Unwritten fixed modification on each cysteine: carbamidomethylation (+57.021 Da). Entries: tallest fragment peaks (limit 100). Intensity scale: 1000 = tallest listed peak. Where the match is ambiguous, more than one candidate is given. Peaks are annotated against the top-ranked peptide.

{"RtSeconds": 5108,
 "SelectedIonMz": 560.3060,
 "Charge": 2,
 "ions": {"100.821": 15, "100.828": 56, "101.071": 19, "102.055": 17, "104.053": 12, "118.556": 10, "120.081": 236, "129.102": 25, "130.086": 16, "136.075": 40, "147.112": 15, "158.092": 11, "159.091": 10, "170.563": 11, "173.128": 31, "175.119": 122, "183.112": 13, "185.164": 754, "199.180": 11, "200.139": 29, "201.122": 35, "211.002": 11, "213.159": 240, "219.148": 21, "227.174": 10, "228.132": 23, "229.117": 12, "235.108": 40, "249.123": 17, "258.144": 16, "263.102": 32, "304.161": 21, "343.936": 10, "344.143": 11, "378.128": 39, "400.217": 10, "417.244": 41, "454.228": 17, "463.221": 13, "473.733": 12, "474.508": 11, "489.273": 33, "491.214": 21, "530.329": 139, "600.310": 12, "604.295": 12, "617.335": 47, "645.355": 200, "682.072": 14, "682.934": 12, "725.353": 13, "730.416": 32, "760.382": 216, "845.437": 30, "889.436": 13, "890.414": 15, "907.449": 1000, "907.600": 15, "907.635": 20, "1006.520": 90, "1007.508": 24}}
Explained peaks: 102.055 -> immonium E, 120.081 -> immonium F, 158.092 -> y1-NH3, 175.119 -> y1, 185.164 -> a2, 199.180 -> LL-CO internal, 201.122 -> DL-CO internal, 213.159 -> b2, 227.174 -> LL internal, 229.117 -> DL internal, 235.108 -> FD-CO internal, 263.102 -> FD internal, 304.161 -> y2, 344.143 -> DDL internal, 378.128 -> FDD internal, 400.217 -> y3-NH3, 417.244 -> y3, 454.228 -> y7++, 491.214 -> FDDL internal, 530.329 -> y4, 645.355 -> y5, 760.382 -> y6, 889.436 -> y7-H2O, 907.449 -> y7, 1006.520 -> y8
Suggested sequence: LVFDDLLER 99%
Monoisotopic mass: 1118.5972 Da | Matched intensity: 82% | Backbone bonds with an ion: 8 of 8 | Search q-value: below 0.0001 | Protein: Uncharacterized protein (MARPO_0028s0110, A0A2R6X9M6) | Residues: 846-854 | Organism: Marchantia polymorpha | Measured neutral mass: 1118.597 Da | Order not shown by the fragments: none

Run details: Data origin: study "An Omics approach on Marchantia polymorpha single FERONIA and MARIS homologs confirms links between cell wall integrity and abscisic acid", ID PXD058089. Material from Marchantia polymorpha was analysed. Recorded for this sample: run type: fraction series; material: thallus with rhizoids; pooled conditions: Tak-1, Tak-2, Mpfer-1, Mpmri-1; extract: strong cation exchange fractionation; fraction: SCX fraction 8. For digestion, trypsin was used. Measured on Q Exactive Plus (HCD).